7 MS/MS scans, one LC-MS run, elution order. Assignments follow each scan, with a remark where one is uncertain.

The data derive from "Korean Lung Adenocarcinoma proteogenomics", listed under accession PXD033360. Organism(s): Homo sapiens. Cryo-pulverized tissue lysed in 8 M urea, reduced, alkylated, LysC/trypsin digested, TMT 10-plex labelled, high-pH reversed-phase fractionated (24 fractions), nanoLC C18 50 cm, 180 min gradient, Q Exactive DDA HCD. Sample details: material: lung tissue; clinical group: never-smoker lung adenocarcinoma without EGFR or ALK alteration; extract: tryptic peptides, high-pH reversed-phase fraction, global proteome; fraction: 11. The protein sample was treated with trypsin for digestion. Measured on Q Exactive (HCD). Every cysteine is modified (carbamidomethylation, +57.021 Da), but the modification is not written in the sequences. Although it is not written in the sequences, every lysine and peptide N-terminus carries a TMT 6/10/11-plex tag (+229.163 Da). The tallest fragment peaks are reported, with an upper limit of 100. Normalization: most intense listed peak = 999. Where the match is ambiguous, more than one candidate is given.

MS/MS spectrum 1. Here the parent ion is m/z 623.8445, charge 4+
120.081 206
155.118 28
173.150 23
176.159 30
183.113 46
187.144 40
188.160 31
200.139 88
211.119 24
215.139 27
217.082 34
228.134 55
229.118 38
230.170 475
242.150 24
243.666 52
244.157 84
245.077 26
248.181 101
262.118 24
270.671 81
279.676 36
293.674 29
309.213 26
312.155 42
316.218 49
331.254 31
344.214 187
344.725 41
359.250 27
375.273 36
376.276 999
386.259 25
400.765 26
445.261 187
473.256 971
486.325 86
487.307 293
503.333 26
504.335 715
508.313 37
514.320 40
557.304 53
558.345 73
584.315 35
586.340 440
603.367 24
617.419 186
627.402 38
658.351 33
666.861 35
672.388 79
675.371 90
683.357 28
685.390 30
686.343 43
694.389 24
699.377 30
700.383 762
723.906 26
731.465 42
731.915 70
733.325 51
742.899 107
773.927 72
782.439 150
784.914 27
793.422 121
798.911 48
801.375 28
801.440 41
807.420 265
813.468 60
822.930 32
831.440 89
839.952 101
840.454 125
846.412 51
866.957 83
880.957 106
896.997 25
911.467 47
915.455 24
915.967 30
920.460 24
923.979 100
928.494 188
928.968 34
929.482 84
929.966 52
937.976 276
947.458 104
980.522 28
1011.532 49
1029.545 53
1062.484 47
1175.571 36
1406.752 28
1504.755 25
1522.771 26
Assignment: NEINIDTLARDEFNLQK picked at isotope +1 (prob. 0.99)
Bond coverage: 15 of 16
Peak identities:
* 120.08 = imm F
* 187.14 = int(TL-CO)
* 200.14 = int(IN-CO)
* 215.14 = int(TL)
* 217.08 = int(DT)
* 228.13 = int(IN)
* 229.12 = int(ID)
* 230.17 = tag ion
* 242.15 = int(LQ)
* 244.16 = y2-NH3^2
* 245.08 = int(DE)
* 262.12 = int(FN)
* 309.21 = y3^2
* 316.22 = a1
* 344.21 = b1
* 359.25 = y1-NH3
* 376.28 = y1
* 445.26 = a2
* 473.26 = b2
* 486.33 = y2-H2O
* 487.31 = y2-NH3
* 504.34 = y2
* 558.35 = a3
* 586.34 = b3
* 617.42 = y3
* 666.86 = y9-NH3^2
* 672.39 = a4
* 675.37 = y9^2
* 683.36 = b4-NH3
* 685.39 = b10^2
* 700.38 = b4
* 731.47 = y4
* 731.92 = y10^2
* 742.90 = b11^2
* 773.93 = y11-NH3^2
* 782.44 = y11^2
* 798.91 = b12-NH3^2
* 807.42 = b12^2
* 813.47 = b5
* 831.44 = y12-NH3^2
* 839.95 = y12^2
* 840.45 = y12^2 13C
* 880.96 = b13^2
* 911.47 = b6-NH3
* 928.49 = b6
* 928.97 = b14-H2O^2
* 937.98 = b14^2
* 1011.53 = b7-H2O
* 1029.55 = b7

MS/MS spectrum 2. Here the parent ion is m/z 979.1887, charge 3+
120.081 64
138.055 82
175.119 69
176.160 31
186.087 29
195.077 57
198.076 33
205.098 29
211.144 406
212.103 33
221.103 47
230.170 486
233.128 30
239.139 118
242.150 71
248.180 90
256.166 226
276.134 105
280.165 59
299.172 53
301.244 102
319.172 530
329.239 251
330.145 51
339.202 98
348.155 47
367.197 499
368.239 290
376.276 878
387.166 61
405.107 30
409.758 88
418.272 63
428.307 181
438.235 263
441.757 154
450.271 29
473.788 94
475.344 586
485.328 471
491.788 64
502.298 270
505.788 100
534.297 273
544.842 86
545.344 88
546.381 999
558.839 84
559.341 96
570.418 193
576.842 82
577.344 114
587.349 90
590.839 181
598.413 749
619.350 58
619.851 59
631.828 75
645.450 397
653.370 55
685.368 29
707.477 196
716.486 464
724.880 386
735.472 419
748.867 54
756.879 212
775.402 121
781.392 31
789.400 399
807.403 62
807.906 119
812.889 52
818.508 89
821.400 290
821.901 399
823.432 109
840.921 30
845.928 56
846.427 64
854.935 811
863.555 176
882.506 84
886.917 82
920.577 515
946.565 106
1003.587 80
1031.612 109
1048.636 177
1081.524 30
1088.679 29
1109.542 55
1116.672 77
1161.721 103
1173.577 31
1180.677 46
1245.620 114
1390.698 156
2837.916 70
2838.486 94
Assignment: VVGIHM(+15.99)QGLGCDEMLQGFAVAVK picked at isotope +2 (prob. 0.99)
Bond coverage: 21 of 22
Peak identities:
* 120.08 = imm F
* 186.09 = int(QG)
* 205.10 = int(GF)
* 230.17 = tag ion
* 242.15 = int(LQ)
* 276.13 = int(GFA)
* 299.17 = int(QGL)
* 301.24 = a1
* 329.24 = b1
* 368.24 = b5^2
* 376.28 = y1
* 405.11 = int(CDE)
* 428.31 = b2
* 441.76 = b6^2
* 475.34 = y2
* 485.33 = b3
* 505.79 = b7^2
* 534.30 = b8^2
* 546.38 = y3
* 570.42 = a4
* 590.84 = b9^2
* 598.41 = b4
* 619.35 = b10^2
* 619.85 = b10^2 13C
* 645.45 = y4
* 707.48 = a5
* 716.49 = y5
* 735.47 = b5
* 756.88 = b12^2
* 812.89 = b13-NH3^2
* 818.51 = b6-CH4SO
* 821.40 = b13^2
* 821.90 = b13^2 13C
* 863.56 = y6
* 882.51 = b6
* 886.92 = b14^2
* 920.58 = y7
* 946.57 = b7-CH4SO
* 1003.59 = b8-CH4SO
* 1031.61 = y8-NH3
* 1048.64 = y8
* 1109.54 = b18^2
* 1116.67 = b9-CH4SO
* 1161.72 = y9
* 1180.68 = b9

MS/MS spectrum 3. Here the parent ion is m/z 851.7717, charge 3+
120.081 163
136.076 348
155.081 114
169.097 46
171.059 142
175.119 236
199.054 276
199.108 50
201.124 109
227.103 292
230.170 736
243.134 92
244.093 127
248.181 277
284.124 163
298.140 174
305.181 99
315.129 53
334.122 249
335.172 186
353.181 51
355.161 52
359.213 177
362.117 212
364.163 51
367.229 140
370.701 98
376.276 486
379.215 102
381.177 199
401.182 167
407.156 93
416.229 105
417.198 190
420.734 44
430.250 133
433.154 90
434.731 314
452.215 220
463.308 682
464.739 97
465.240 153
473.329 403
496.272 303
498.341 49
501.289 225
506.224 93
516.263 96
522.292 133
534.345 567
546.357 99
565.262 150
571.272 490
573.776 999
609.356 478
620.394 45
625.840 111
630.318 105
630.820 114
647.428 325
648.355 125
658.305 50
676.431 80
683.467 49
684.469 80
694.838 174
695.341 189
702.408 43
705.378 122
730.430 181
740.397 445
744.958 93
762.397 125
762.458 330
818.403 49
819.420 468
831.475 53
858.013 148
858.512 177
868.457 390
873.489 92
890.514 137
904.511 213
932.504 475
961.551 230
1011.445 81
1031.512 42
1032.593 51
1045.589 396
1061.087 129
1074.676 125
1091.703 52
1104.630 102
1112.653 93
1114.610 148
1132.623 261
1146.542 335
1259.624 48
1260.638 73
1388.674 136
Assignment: HELMQYDLEMAAQDLASK picked at isotope +2 (prob. 0.99)
Bond coverage: 17 of 17
Peak identities:
* 136.08 = imm Y
* 230.17 = tag ion
* 305.18 = b3^2
* 315.13 = int(AQD)
* 367.23 = b1
* 370.70 = b4^2
* 376.28 = y1
* 407.16 = int(QYD)
* 434.73 = b5^2
* 463.31 = y2
* 496.27 = b2
* 516.26 = b6^2
* 534.35 = y3
* 565.26 = b7-NH3^2
* 573.78 = b7^2
* 609.36 = b3
* 630.32 = b8^2
* 630.82 = b8^2 13C
* 647.43 = y4
* 694.84 = b9^2
* 695.34 = b9^2 13C
* 740.40 = b4
* 762.46 = y5
* 868.46 = b5
* 873.49 = y6-NH3
* 890.51 = y6
* 961.55 = y7
* 1031.51 = b6
* 1032.59 = y8
* 1146.54 = b7
* 1259.62 = b8
* 1260.64 = b8 13C
* 1388.67 = b9

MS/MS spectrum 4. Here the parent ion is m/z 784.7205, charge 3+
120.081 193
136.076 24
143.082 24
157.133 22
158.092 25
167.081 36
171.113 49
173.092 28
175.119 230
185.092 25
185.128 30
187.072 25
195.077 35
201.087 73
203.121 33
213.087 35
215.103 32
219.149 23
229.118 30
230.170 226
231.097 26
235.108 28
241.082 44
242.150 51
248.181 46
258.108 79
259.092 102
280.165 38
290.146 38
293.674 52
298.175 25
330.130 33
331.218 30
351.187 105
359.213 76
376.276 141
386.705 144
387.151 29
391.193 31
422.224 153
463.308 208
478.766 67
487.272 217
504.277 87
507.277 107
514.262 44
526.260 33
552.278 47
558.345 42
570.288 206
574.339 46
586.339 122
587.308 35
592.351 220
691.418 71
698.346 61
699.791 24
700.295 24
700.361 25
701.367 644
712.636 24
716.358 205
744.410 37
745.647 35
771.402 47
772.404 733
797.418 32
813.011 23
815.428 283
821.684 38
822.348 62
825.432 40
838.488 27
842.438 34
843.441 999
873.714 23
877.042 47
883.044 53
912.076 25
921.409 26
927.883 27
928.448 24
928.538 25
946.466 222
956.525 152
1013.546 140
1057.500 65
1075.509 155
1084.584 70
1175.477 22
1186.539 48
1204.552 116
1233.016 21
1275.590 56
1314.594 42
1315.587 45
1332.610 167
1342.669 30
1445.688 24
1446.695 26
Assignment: EQVDAALGAEEM(+15.99)VEMLTDR (prob. 0.60); or EQVDAALGAEEMVEM(+15.99)LTDR (prob. 0.30)
Localization is not certain.
Peak identities (top candidate):
* 143.08 = int(AA)
* 157.13 = int(AL-CO)
* 158.09 = y1-NH3
* 171.11 = int(LG)
* 173.09 = int(AE-CO)
* 175.12 = y1
* 185.13 = int(AL)
* 187.07 = int(DA)
* 201.09 = int(AE)
* 215.10 = int(VD)
* 229.12 = int(VE)
* 230.17 = tag ion
* 231.10 = int(EE-CO)
* 241.08 = int(EE-H2O)
* 242.15 = int(ALG)
* 258.11 = int(DAA)
* 259.09 = int(EE)
* 290.15 = y2
* 330.13 = int(AEE)
* 331.22 = a1
* 359.21 = b1
* 387.15 = int(GAEE)
* 391.19 = y3
* 487.27 = b2
* 504.28 = y4
* 558.35 = a3
* 586.34 = b3
* 701.37 = b4
* 744.41 = a5
* 772.40 = b5
* 825.43 = b6-H2O
* 843.44 = b6
* 946.47 = y8-CH4SO
* 956.53 = b7
* 1013.55 = b8
* 1075.51 = y9-CH4SO
* 1084.58 = b9
* 1204.55 = y10-CH4SO
* 1275.59 = y11-CH4SO
* 1332.61 = y12-CH4SO
* 1342.67 = b11
* 1445.69 = y13-CH4SO
* 1446.70 = y13-CH4SO 13C

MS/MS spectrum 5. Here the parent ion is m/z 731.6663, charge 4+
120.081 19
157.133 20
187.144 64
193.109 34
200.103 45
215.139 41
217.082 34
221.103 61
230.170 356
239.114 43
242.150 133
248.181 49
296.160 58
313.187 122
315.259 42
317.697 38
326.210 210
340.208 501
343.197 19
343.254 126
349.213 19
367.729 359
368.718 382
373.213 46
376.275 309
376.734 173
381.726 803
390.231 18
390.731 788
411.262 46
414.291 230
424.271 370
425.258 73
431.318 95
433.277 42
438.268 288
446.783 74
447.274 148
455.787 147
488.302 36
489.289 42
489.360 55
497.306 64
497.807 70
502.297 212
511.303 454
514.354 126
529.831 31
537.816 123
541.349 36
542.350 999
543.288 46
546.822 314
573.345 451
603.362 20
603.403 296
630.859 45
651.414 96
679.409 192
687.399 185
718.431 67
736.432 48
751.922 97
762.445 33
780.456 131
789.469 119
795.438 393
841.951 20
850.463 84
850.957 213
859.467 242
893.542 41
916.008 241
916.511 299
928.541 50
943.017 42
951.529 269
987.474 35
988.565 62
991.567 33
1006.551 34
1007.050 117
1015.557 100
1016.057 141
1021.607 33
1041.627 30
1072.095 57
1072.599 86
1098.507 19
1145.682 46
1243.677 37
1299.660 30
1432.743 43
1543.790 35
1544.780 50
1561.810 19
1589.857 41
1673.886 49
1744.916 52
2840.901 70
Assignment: LAQHTLQALQSELDSLRADNIK picked at isotope +1 (prob. 0.99)
Bond coverage: 20 of 21
Peak identities:
* 187.14 = int(TL-CO)
* 200.10 = int(AQ)
* 215.14 = int(TL)
* 217.08 = int(SE)
* 221.10 = int(HT-H2O)
* 230.17 = tag ion
* 239.11 = int(HT)
* 242.15 = int(LQ)
* 313.19 = int(LQA)
* 315.26 = a1
* 340.21 = b4^2
* 343.20 = int(TLQ)
* 343.25 = b1
* 376.28 = y1
* 381.73 = b5-H2O^2
* 390.73 = b5^2
* 414.29 = b2
* 438.27 = b6-H2O^2
* 447.27 = b6^2
* 489.36 = y2
* 502.30 = b7-H2O^2
* 511.30 = b7^2
* 514.35 = a3
* 529.83 = y7^2
* 537.82 = b8-H2O^2
* 542.35 = b3
* 546.82 = b8^2
* 573.35 = y8^2
* 603.36 = b9^2
* 603.40 = y3
* 630.86 = y9^2
* 651.41 = a4
* 679.41 = b4
* 687.40 = y10^2
* 718.43 = y4
* 751.92 = y11^2
* 762.45 = b5-H2O
* 780.46 = b5
* 789.47 = y5
* 795.44 = y12^2
* 850.46 = y13-H2O^2
* 850.96 = y13-NH3^2
* 859.47 = y13^2
* 893.54 = b6
* 916.01 = y14^2
* 916.51 = y14^2 13C
* 928.54 = y6-NH3
* 943.02 = y15-NH3^2
* 951.53 = y15^2
* 1006.55 = y16-H2O^2
* 1007.05 = y16-NH3^2
* 1015.56 = y16^2
* 1016.06 = y16^2 13C
* 1021.61 = b7
* 1041.63 = y7-NH3
* 1072.10 = y17^2
* 1072.60 = y17^2 13C
* 1145.68 = y8
* 1243.68 = y9-NH3
* 1589.86 = y12

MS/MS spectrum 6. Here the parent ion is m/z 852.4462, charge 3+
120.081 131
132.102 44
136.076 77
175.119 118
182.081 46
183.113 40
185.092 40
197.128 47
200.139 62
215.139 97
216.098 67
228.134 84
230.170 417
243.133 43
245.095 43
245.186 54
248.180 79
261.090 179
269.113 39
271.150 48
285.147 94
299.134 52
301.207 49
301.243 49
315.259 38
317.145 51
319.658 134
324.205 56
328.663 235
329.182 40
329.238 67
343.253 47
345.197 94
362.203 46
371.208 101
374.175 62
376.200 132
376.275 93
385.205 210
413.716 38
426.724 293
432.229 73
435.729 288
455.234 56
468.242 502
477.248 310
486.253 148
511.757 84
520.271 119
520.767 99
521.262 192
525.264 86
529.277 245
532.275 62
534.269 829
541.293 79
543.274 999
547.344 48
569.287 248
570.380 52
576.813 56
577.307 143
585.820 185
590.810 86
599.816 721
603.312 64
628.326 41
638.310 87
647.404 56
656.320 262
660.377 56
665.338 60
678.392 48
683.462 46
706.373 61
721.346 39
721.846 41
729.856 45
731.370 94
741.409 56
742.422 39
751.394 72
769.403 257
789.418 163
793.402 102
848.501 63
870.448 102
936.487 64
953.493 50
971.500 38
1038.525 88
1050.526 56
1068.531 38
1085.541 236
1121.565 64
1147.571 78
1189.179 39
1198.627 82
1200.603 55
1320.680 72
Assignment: LTSEEFNAIFTFYDKDR picked at isotope +1 (prob. 0.75)
Peak identities:
* 120.08 = imm F
* 136.08 = imm Y
* 175.12 = y1
* 230.17 = tag ion
* 315.26 = a1
* 324.21 = y3^2
* 343.25 = b1
* 647.40 = y3
* 660.38 = b4
* 789.42 = b5
* 936.49 = b6
* 1050.53 = b7
* 1121.57 = b8
* 1320.68 = y8

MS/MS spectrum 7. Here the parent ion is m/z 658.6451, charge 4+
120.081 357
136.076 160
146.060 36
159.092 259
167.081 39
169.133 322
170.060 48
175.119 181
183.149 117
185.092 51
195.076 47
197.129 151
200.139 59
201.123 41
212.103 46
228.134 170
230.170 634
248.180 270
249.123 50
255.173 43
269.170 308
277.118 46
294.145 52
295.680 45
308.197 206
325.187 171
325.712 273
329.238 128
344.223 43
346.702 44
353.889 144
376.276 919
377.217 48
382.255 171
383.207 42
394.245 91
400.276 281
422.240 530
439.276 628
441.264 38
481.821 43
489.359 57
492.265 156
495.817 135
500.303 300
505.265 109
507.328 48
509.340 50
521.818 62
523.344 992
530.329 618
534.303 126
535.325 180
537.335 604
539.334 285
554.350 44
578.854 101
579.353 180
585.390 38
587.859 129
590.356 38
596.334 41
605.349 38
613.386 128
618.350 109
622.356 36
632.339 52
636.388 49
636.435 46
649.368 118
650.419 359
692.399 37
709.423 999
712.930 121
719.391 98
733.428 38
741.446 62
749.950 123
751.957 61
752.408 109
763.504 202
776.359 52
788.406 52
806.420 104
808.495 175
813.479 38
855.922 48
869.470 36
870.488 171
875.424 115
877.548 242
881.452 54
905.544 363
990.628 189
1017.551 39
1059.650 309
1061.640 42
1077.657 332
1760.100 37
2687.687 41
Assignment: VAHILNISPPLNLNPVWFK picked at isotope +1 (prob. 0.98)
Bond coverage: 16 of 18
Peak identities:
* 120.08 = imm F
* 159.09 = imm W
* 167.08 = int(SP-H2O)
* 169.13 = int(PV-CO)
* 185.09 = int(SP)
* 197.13 = int(PV)
* 200.14 = int(LN-CO)
* 201.12 = int(IS)
* 212.10 = int(NP)
* 228.13 = int(LN)
* 230.17 = tag ion
* 269.17 = b3^2
* 308.20 = int(PPL)
* 325.19 = int(PLN)
* 325.71 = b4^2
* 329.24 = b1
* 346.70 = y3-NH3^2
* 376.28 = y1
* 382.26 = b5^2
* 383.21 = int(PVW)
* 400.28 = b2
* 422.24 = int(PPLN)
* 439.28 = b6^2
* 495.82 = b7^2
* 509.34 = a3
* 523.34 = y2
* 530.33 = b8-H2O^2
* 535.33 = int(PPLNL)
* 537.34 = b3
* 539.33 = b8^2
* 578.85 = b9-H2O^2
* 579.35 = b9-NH3^2
* 587.86 = b9^2
* 636.39 = b10^2
* 649.37 = int(PPLNLN)
* 650.42 = b4
* 692.40 = y3-NH3
* 709.42 = y3
* 749.95 = b12^2
* 763.50 = b5
* 808.50 = y4
* 877.55 = b6
* 905.54 = y5
* 990.63 = b7
* 1059.65 = b8-H2O
* 1077.66 = b8